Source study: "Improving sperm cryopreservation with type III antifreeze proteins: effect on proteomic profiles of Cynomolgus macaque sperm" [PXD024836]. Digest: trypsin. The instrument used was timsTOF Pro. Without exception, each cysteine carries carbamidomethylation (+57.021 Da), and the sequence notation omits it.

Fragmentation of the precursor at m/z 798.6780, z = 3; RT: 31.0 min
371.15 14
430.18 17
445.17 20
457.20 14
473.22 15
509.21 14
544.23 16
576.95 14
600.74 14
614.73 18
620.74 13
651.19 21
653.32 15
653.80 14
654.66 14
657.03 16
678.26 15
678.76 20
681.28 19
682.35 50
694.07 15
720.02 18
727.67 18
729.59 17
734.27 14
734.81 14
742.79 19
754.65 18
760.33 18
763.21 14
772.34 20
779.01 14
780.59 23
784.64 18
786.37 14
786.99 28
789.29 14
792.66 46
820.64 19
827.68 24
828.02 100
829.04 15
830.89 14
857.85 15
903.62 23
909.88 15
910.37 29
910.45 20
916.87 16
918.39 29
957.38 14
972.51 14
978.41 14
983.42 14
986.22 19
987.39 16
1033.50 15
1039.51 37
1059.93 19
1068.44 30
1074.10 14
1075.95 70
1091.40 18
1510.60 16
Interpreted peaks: y6 = 682.35, y8 = 910.45, y9 = 1039.51, y15^2+ = 918.39, y18^2+ = 1075.95, y19^3+ = 760.33, b4 = 430.18, b11^2+ = 678.26, b12^2+ = 742.79, y15-17^2+ = 909.88, b8-18 = 957.38, b12-17^2+ = 734.27, b16-17^2+ = 978.41, p-18^3+ = 792.66, internal-QDHQ = 509.21, b11^2+ M+1 = 678.76
Candidate peptides: {"DKGEEQCQDHQELDFISGMK": 0.60}